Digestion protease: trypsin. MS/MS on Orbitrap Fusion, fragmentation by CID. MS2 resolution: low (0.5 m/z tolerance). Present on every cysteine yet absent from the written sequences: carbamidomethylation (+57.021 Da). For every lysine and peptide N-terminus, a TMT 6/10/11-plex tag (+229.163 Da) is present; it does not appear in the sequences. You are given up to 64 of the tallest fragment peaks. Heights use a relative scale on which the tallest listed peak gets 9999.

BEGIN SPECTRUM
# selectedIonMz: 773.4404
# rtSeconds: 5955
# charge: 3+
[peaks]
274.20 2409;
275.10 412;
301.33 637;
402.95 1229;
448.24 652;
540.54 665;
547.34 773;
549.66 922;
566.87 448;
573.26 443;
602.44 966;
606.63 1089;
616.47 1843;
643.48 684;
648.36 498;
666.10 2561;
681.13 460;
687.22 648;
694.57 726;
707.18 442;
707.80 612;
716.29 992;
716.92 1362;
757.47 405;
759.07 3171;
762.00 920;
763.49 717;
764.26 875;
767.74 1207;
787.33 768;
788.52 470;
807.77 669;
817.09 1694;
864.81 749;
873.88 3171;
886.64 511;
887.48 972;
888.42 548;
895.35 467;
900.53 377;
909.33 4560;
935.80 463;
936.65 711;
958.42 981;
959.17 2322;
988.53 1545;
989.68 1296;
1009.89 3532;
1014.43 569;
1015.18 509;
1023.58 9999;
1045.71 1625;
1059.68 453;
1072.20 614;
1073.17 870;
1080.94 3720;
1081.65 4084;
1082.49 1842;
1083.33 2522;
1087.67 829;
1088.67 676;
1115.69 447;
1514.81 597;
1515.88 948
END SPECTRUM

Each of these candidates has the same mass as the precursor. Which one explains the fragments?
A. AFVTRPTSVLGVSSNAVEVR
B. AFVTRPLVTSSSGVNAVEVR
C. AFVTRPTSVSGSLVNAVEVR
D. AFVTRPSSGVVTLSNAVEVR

Answer: D (AFVTRPSSGVVTLSNAVEVR). Ion types: b and y; matched: 17 for A, 19 for B, 17 for C and 24 for D.

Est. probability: 99%
Peaks accounted for: 909.33 b16^2+ | 1009.89 y19^2+ | 873.88 b15^2+ | 666.10 y13^2+ or b11^2+ | 274.20 y2 | 616.47 b10^2+ | 988.53 y9 or b7 | 402.95 b5^2+ | 767.74 parent-18^3+ | 716.29 b12^2+ | 958.42 b17^2+ | 887.48 y8 | 764.26 b13-18^2+ or b13-17^2+ | 1087.67 y10 | 547.34 b3 | 1088.67 y10 iso1 | 448.24 b2 | 687.22 y6 | 301.33 b1 | 1514.81 y15 | 888.42 y8 iso1 | 886.64 y17^2+ | 648.36 b4 | 566.87 b9^2+ | 573.26 y5 | 757.47 y7-17